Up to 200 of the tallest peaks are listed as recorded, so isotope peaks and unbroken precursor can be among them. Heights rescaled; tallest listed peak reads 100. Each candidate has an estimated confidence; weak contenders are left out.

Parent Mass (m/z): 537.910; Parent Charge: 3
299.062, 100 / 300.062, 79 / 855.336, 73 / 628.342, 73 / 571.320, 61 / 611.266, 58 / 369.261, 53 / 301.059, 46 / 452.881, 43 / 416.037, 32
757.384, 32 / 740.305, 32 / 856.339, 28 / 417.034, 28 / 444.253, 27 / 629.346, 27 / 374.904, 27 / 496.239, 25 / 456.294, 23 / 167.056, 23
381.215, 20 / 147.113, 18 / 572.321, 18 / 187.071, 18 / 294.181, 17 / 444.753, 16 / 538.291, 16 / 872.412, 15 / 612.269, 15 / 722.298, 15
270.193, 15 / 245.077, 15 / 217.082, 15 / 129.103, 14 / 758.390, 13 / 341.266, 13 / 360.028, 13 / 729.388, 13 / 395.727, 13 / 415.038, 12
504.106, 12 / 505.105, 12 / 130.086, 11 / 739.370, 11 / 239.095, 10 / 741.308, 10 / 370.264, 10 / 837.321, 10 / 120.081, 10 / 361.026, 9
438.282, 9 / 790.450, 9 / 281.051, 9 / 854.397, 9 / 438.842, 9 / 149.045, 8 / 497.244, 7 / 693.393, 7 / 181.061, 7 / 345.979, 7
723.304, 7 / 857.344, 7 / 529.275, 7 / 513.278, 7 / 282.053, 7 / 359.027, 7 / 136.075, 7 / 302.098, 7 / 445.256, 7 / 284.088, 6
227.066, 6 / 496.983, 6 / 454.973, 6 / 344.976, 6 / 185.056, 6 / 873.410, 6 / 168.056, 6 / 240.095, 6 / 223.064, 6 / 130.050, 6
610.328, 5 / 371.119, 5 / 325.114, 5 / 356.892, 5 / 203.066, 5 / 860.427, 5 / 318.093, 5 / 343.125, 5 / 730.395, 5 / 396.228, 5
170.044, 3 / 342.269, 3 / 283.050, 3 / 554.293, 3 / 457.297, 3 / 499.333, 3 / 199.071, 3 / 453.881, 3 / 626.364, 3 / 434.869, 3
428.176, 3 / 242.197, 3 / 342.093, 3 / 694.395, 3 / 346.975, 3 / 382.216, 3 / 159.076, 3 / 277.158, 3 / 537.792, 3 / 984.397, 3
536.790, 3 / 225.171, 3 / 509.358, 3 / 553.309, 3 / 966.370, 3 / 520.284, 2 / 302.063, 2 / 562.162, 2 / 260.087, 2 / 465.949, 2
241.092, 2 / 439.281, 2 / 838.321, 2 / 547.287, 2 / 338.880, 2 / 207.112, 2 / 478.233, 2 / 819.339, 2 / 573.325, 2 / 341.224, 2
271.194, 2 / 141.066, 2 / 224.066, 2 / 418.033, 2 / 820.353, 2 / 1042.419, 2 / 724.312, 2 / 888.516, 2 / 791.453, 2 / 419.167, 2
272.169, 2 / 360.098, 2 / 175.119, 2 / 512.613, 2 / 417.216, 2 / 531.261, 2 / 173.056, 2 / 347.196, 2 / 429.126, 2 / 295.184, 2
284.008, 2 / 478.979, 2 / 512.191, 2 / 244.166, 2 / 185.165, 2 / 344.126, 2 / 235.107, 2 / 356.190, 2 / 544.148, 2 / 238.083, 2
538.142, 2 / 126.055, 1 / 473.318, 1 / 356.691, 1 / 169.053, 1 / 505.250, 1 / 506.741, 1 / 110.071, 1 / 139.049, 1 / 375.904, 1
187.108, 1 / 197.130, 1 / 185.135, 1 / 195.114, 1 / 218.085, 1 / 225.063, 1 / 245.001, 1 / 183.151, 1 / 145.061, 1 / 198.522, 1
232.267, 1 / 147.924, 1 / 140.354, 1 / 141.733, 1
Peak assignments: F immonium = 120.081 | y1-H2O = 129.103 | y1-NH3 = 130.086 | int(DG-CO) = 145.061 | y1 = 147.113 | int(GE-CO) = 159.076 | int(DG) = 173.056 | int(SD-H2O) = 185.056 | b3++ = 185.135 | int(GE) = 187.071 | int(VS) = 187.108 | int(SD) = 203.066 | int(SF-CO) = 207.112 | int(ED-CO) = 217.082 | int(ED-CO) M+1 = 218.085 | int(ED-H2O) = 227.066 | int(SF) = 235.107 | a2 = 242.197 | int(ED) = 245.077 | int(SDG) = 260.087 | b2 = 270.193 | b2 M+1 = 271.194 | y2-NH3 = 277.158 | int(DGE-H2O) = 284.088 | y2 = 294.181 | y2 M+1 = 295.184 | int(DGE) = 302.098 | int(DDS) = 318.093 | a3 = 341.266 | a3 M+1 = 342.269 | b3 = 369.261 | b3 M+1 = 370.264 | y3 = 381.215 | y3 M+1 = 382.216 | y7-H2O++ = 419.167 | y7++ = 428.176 | b4-H2O = 438.282 | b4-H2O M+1 = 439.281 | b4 = 456.294 | b4 M+1 = 457.297 | y4-H2O = 478.233 | y4 = 496.239 | y4 M+1 = 497.244 | b5-H2O = 553.309 | b5-NH3 = 554.293 | b5 = 571.320 | b5 M+1 = 572.321 | b5 M+2 = 573.325 | b6-H2O = 610.328 | y5 = 611.266 | y5 M+1 = 612.269 | b6 = 628.342 | b6 M+1 = 629.346 | y6-H2O = 722.298 | y6-H2O M+1 = 723.304 | y6-H2O M+2 = 724.312 | a7 = 729.388 | a7 M+1 = 730.395 | b7-H2O = 739.370 | y6 = 740.305 | y6 M+1 = 741.308 | b7 = 757.384 | b7 M+1 = 758.390 | y7-H2O = 837.321 | y7-H2O M+1 = 838.321 | b8-H2O = 854.397 | y7 = 855.336 | y7 M+1 = 856.339 | y7 M+2 = 857.344 | b8 = 872.412 | b8 M+1 = 873.410 | y8-H2O = 966.370
Match: RIVSDGEDEDDSFK
Confidence: 99%
PTMs: none; Molecular formula: C66H102N18O29; Theoretical neutral mass: 1610.7060 Da; Share of listed intensity explained: 53%; Cleavages seen: 12 of 13; Source protein: DNA excision repair protein ERCC-6-like (ERCC6L, Q2NKX8); Residues: 1025-1038; Species: Homo sapiens; Neutral mass: 1610.708 Da

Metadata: Sample from Homo sapiens. The digesting enzyme was trypsin. The technique used to fragment the peptides was HCD.